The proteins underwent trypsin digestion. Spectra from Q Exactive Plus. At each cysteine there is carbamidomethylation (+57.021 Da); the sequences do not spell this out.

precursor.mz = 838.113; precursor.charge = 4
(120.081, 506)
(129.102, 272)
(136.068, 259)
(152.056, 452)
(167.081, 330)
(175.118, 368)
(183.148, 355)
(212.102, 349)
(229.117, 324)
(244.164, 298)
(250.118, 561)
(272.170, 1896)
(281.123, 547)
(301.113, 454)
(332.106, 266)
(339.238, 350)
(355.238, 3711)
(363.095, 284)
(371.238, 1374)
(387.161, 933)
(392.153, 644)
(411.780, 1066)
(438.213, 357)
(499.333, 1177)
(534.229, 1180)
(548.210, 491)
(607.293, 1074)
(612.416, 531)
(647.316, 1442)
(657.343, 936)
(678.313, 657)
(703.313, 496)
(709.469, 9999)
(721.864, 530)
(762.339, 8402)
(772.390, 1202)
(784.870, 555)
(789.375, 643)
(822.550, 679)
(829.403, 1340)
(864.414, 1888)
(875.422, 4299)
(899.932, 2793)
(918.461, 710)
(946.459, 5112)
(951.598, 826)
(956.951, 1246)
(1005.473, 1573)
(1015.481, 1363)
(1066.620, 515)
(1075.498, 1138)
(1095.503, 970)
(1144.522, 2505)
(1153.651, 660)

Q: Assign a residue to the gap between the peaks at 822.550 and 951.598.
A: The gap amounts to 129.048; the matching residue is glutamate (E) at residue mass 129.043.

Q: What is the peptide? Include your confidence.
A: RDDFLDLAES(+79.97)PNAS(+79.97)DTECSDEIPLKVPR, probability 0.95

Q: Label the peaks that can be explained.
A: Imm-F 120.081; y(1) 175.118; PN internal 212.102; LD internal 229.117; y(2) 272.170; SDE internal 332.106; PLK internal 339.238; y(6) 2+ 355.238; CSD internal 363.095; y(3) 371.238; b(3) 387.161; y(7) 2+ 411.780; b(7) 2+ 438.213; y(4) 499.333; b(4) 534.229; y(5) 612.416; b(5) 647.316; y(11) 2+ 657.343; b(12)-H3PO4 2+ 678.313; y(18) 3+ 703.313; y(6) 709.469; y(12) 2+ 721.864; b(6) 762.339; y(13) 2+ 772.390; y(7) 822.550; y(15)-H3PO4 2+ 864.414; b(7) 875.422; y(16)-H3PO4 2+ 899.932; a(8) 918.461; b(8) 946.459; y(8) 951.598; y(17)-H3PO4 2+ 956.951; y(18)-H3PO4 2+ 1005.473; y(9) 1066.620; b(9) 1075.498; b(10)-H3PO4 1144.522; y(10) 1153.651